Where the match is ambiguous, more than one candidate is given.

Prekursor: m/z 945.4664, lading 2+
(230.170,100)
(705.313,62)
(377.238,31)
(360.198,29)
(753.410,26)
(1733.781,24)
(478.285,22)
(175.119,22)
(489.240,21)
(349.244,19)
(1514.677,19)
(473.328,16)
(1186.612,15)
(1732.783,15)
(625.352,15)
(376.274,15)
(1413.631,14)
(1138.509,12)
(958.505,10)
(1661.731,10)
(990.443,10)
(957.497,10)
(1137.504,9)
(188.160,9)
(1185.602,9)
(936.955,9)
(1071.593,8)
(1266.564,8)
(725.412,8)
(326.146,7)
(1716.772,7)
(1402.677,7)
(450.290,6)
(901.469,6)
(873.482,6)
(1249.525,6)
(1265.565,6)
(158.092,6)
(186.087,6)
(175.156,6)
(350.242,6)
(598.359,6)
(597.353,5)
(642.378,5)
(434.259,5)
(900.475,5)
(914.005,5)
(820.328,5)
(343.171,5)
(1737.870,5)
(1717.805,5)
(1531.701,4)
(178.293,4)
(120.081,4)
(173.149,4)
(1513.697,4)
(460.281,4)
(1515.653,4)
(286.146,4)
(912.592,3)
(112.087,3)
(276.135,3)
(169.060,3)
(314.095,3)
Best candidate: (tmt)-FTFQFGLDSEEGQR
Confidence: 0.99
Molecular formula: C82[13C]4H125N20[15N]O27; Calculated monoisotopic mass: 1888.9158 Da; Explained intensity: 66%; Backbone bonds with an ion: 11 of 13; Neutral mass: 1888.918 Da; Order not fixed by the main ion series: S9-E10, G12-Q13
Fragment annotation:
  230.170 cleaved tag
  705.313 y(6)
  377.238 b(1)
  360.198 y(3)
  753.410 b(4)
  478.285 b(2)
  175.119 y(1)
  489.240 y(4)
  349.244 a(1)
  625.352 b(3)
  1138.509 y(10) isotope
  958.505 b(6) isotope
  990.443 y(9)
  957.497 b(6)
  1137.504 y(10)
  1185.602 b(8)
  936.955 prec-NH3^2
  1266.564 y(11) isotope
  725.412 a(4)
  450.290 a(2)
  1265.565 y(11)
  158.092 y(1)-NH3
  186.087 GQ internal
  597.353 a(3)
  900.475 b(5)
  820.328 y(7)
  343.171 y(3)-NH3
  120.081 imm F
  1513.697 y(13)
  460.281 b(2)-H2O
  286.146 y(2)-NH3
  112.087 imm R-NH3
  276.135 FQ internal

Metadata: The study covers Homo sapiens and Mus musculus. Conditions of this sample: method: TMT isobaric labelling, high pH reversed-phase fractionation, nanoLC-MS/MS DDA; fraction: fraction 3. Proteins were subjected to digestion with trypsin. Fragmentation = HCD.